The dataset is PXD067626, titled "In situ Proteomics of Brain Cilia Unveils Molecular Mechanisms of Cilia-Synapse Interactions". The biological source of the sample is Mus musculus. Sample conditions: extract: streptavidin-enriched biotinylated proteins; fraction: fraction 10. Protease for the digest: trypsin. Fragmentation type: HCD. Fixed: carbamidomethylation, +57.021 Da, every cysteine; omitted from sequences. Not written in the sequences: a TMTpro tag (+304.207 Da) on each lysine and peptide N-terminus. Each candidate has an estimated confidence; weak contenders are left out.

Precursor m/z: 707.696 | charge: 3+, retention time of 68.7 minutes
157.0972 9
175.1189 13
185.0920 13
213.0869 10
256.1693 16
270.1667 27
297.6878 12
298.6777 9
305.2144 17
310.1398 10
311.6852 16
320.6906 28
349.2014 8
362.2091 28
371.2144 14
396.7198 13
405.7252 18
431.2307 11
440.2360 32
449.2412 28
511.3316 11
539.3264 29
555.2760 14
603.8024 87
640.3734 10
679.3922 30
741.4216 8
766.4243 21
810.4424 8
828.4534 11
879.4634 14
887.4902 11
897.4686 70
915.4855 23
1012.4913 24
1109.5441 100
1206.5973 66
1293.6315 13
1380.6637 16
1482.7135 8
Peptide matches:
  PHTTSSPPDMSPFFLR [0.99]
Elemental formula: C90[13C]7H146N22[15N]2O27S
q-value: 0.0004
From protein: E3 ubiquitin-protein ligase UBR4 (Ubr4, A2AN08)
Species: Mus musculus
Neutral mass: 2120.066 Da
Fragment matches: 157.0972: int. SP-CO; 175.1189: y1; 185.0920: int. SP; 213.0869: int. PD; 270.1667: b2 2+; 305.2144: whole tag; 310.1398: int. PPD; 311.6852: b3-H2O 2+; 320.6906: b3 2+; 362.2091: b4-H2O 2+; 371.2144: b4 2+; 405.7252: b5-H2O 2+; 449.2412: y7 2+; 511.3316: a2; 539.3264: b2; 555.2760: y9 2+; 603.8024: y10 2+; 640.3734: b3; 679.3922: y5; 741.4216: b4; 766.4243: y6; 810.4424: b5-H2O; 828.4534: b5; 887.4902: a6; 897.4686: y7; 915.4855: b6; 1012.4913: y8; 1109.5441: y9; 1206.5973: y10; 1293.6315: y11; 1380.6637: y12